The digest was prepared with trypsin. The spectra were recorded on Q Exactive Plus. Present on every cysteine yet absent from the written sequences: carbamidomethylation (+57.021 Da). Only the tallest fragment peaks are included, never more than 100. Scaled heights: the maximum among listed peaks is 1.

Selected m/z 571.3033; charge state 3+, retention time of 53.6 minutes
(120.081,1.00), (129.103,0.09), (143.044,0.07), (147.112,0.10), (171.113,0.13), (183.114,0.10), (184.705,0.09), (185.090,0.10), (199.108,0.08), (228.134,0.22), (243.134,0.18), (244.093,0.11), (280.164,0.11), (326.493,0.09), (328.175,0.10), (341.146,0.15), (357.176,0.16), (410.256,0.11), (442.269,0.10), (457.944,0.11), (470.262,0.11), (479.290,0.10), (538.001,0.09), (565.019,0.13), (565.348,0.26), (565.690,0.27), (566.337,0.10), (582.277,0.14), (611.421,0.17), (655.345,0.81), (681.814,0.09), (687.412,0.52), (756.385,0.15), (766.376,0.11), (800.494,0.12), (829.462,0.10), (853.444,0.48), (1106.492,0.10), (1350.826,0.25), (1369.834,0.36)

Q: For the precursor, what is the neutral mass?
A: In daltons, 1710.888, from (m/z − 1.00728) × 3.

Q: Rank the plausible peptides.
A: LNELLEFPTPFTYK 0.99

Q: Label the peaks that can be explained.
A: Imm-F = 120.081 | y1-H2O = 129.103 | y1 = 147.112 | int(PT-CO) = 171.113 | int(PT) = 199.108 | b2 = 228.134 | int(EL) = 243.134 | int(NE) = 244.093 | y5 2+ = 328.175 | b3 = 357.176 | b4 = 470.262 | y5 = 655.345 | y6 = 756.385 | y7 = 853.444

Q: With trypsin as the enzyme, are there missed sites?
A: None were missed.